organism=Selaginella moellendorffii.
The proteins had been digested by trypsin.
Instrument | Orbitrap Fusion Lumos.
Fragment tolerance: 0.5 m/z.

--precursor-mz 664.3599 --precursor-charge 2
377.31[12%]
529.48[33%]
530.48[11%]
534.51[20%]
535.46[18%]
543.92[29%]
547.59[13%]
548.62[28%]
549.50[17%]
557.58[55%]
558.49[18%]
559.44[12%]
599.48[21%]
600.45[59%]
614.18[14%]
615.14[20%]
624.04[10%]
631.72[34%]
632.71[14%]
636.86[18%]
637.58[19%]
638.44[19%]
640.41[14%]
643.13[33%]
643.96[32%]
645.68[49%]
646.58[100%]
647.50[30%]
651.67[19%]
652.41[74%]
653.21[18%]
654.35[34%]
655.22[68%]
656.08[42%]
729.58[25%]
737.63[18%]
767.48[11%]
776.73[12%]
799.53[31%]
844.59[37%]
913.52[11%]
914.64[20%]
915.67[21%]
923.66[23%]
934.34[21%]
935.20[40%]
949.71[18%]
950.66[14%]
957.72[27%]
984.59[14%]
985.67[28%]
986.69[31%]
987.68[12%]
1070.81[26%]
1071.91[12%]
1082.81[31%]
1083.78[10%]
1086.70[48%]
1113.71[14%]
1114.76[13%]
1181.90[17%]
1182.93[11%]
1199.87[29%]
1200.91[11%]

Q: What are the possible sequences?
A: KELLDAEPGEVK (confidence 99%)

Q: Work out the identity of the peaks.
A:
| m/z | ion |
|---|---|
| 529.48 | y5 |
| 530.48 | y5 iso1 |
| 599.48 | b5 |
| 600.45 | y11^2+ |
| 655.22 | precursor-H2O^2+ |
| 729.58 | y7 |
| 799.53 | b7 |
| 844.59 | y8 |
| 957.72 | y9 |
| 1070.81 | y10 |
| 1071.91 | y10 iso1 |
| 1082.81 | b10 |
| 1083.78 | b10 iso1 |
| 1181.90 | b11 |
| 1182.93 | b11 iso1 |
| 1199.87 | y11 |
| 1200.91 | y11 iso1 |

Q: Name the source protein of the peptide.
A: Glutamate decarboxylase (SELMODRAFT_444651, D8SBV2), residues 466 to 477 (shared; other genes: 1).

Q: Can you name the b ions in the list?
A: b5, b7, b10 and b11.

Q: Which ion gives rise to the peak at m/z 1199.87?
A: The peak at m/z 1199.87 belongs to y11, i.e. the last 11 residues (ELLDAEPGEVK), charge 1+.

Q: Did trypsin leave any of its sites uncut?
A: The chain stayed uncut after K1, which makes 1.